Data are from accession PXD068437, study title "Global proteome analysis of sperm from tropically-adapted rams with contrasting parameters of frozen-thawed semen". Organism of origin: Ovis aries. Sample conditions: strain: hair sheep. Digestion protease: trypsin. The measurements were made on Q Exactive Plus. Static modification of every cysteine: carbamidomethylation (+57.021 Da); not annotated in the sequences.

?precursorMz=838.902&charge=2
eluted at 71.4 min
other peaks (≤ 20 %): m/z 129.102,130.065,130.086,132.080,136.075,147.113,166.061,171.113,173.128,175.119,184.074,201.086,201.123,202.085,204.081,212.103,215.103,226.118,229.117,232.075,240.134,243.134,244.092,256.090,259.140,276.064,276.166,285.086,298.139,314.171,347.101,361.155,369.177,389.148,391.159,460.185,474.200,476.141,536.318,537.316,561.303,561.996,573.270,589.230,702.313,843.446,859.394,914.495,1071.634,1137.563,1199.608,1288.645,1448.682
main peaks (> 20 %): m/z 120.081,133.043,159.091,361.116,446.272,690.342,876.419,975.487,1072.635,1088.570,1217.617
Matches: {"LDCAELVWEDAVTR": "high"}
Formula: C72H113N19O25S; Calculated monoisotopic mass: 1675.7876 Da; Explained intensity: 70%; Bonds covered: 11 of 13; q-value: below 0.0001
Interpreted peaks: {"y7": 876.419, "y8": 975.487, "y9": 1088.570, "y10": 1217.617, "y4": 446.272, "int. CAE": 361.116, "y6": 690.342, "C(cam) immonium": 133.043, "W immonium": 159.091, "y1": 175.119, "y11": 1288.645, "y5": 561.303, "b5": 589.230, "b3": 389.148, "int. CA": 232.075, "int. DCAE": 476.141, "int. DC": 276.064, "b2": 229.117, "int. CAEL": 474.200, "a2": 201.123, "y2": 276.166, "int. CA-CO": 204.081, "int. EL": 243.134, "y12": 1448.682, "int. AV": 171.113, "b6": 702.313, "int. AE": 201.086, "y10-H2O": 1199.608, "int. AEL": 314.171, "b4": 460.185, "int. DCA": 347.101, "y2-NH3": 259.140, "a3": 361.155, "y7-NH3": 859.394}